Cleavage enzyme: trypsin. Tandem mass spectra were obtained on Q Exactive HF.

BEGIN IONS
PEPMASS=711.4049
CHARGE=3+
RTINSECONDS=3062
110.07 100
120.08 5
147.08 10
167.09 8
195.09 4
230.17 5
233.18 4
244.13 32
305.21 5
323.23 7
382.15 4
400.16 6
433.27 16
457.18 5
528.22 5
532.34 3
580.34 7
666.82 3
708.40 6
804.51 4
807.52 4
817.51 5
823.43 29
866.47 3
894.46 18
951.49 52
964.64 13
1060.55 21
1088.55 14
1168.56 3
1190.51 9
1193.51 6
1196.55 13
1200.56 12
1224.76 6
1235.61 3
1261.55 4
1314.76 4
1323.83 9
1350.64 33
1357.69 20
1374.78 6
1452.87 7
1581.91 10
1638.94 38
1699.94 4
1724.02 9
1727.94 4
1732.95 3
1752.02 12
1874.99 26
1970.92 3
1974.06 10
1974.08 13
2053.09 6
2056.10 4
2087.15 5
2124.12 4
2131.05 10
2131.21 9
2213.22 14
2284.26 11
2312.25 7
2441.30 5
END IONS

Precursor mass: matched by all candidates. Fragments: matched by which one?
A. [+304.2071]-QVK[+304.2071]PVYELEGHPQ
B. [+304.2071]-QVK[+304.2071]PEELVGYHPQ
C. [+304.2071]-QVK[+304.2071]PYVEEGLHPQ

C

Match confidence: 99%
Annotated peaks: 147.08 -> y1+, 244.13 -> y2+, 1168.56 -> y10+, 1699.94 -> y12+, 433.27 -> b1+, 532.34 -> b2+, 964.64 -> b3+, 1224.76 -> b5+, 1323.83 -> b6+, 1452.87 -> b7+, 1581.91 -> b8+, 1638.94 -> b9+, 1752.02 -> b10+, 1724.02 -> a10+, 110.07 -> H immonium, 305.21 -> whole tag